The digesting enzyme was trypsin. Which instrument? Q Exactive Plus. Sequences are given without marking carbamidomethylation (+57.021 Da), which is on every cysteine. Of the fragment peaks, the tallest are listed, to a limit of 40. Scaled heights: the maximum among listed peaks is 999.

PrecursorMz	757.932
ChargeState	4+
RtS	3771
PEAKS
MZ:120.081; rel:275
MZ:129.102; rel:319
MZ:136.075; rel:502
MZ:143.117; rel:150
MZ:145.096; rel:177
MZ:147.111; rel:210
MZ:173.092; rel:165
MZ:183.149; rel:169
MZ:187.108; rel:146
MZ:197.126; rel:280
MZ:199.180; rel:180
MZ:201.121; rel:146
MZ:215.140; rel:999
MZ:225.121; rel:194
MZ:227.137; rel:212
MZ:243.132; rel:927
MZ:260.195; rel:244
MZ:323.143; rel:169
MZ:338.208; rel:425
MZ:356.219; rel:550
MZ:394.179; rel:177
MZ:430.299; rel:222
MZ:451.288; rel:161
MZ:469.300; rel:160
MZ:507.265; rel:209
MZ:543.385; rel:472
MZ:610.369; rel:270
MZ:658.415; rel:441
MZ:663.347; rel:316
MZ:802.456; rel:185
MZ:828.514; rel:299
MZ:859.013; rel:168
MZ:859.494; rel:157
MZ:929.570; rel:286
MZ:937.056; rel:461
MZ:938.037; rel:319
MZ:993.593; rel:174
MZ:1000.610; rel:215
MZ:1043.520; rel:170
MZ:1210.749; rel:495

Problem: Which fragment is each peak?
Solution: y1 +K = 147.11, y2 +L = 260.20, y4 +GI = 430.30, y5 +I = 543.39, y6 +D = 658.42, y8 +AV = 828.51, y9 +T = 929.57, y10 +A = 1000.61, y12 +PI = 1210.75, y16 2+ = 802.46, y17 2+ +L = 859.01, y19 2+ +GV = 937.06, y20 2+ +I = 993.59, b2 +EI = 243.13, b3 +I = 356.22, b4 +L = 469.30, b10 = 1043.52, y1-H2O = 129.10, b2-H2O = 225.12, b3-H2O = 338.21, b4-H2O = 451.29, a2 = 215.14, internal AT-CO = 145.10, internal AT = 173.09, internal LS = 201.12, internal ANH = 323.14

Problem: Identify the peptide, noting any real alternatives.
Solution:
1) EIILSTNSGQIGVLANHAPIATAVDIGILK: confident, 99%

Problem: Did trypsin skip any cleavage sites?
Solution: Count: 0.